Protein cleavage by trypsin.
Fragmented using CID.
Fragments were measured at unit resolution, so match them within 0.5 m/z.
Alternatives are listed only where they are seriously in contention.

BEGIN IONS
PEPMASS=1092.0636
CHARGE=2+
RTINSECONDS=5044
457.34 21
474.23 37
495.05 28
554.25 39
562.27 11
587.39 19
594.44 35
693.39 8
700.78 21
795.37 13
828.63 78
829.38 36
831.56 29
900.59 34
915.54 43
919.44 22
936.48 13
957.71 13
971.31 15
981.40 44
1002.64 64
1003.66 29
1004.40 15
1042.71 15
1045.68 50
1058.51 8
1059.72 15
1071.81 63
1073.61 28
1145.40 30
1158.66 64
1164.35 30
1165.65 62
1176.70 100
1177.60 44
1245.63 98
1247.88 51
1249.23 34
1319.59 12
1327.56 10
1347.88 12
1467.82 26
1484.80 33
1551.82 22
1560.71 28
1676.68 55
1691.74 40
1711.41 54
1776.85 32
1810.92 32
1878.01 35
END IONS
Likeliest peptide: ITYDSEQVASSSSGALITVVR
Probability: 90%
Alternatives: none found
Theoretical neutral mass: 2182.1117 Da
Intensity explained: 34%
Cleavages seen: 9 of 20
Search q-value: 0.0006
Residues the ladder does not order: I1-V8, G14-A15, V19-R21
Assignments: 457.34 y4-NH3; 474.23 y4; 562.27 b5-H2O; 587.39 y5; 700.78 y6; 828.63 y8; 915.54 y9; 919.44 b8-NH3; 936.48 b8; 1002.64 y10; 1003.66 y10 isotope; 1176.70 y12; 1177.60 y12 isotope; 1247.88 y13; 1327.56 a13; 1810.92 b18